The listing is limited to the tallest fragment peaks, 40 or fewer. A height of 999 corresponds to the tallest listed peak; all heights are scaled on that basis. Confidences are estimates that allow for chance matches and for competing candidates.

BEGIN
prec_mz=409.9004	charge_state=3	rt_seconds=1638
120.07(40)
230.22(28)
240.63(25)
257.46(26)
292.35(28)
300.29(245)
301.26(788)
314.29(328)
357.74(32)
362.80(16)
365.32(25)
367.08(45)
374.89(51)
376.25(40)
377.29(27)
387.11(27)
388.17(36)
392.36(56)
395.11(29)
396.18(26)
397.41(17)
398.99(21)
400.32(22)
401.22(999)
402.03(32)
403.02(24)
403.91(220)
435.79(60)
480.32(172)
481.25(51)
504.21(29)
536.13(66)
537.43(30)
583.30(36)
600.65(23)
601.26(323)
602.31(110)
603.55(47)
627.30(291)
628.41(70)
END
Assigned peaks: {"y1 +K[TMT6plex]": 376.25, "y4 +GGH": 627.30, "y4^2": 314.29, "y5^2 +S": 357.74, "y6^2 +R": 435.79, "b5": 601.26, "b5^2": 301.26, "parent-H2O^3": 403.91, "b5 iso1": 602.31, "y4 iso1": 628.41}
Assignment: NRSRSGGHK[TMT6plex]
Confidence in the match: less likely, 35%

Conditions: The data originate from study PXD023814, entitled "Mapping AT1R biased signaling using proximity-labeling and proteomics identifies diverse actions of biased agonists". Taxonomy: Homo sapiens. The sample: material: cells (streptavidin-enriched proximity-labeled proteins); genotype: doxycycline-inducible AT1R-APEX overexpression; extract: biotin-streptavidin enrichment; method: TMT multiplexed labeling, Orbitrap. The digesting enzyme was trypsin. For these spectra the fragmentation method was CID. Fragment tolerance: 0.5 m/z.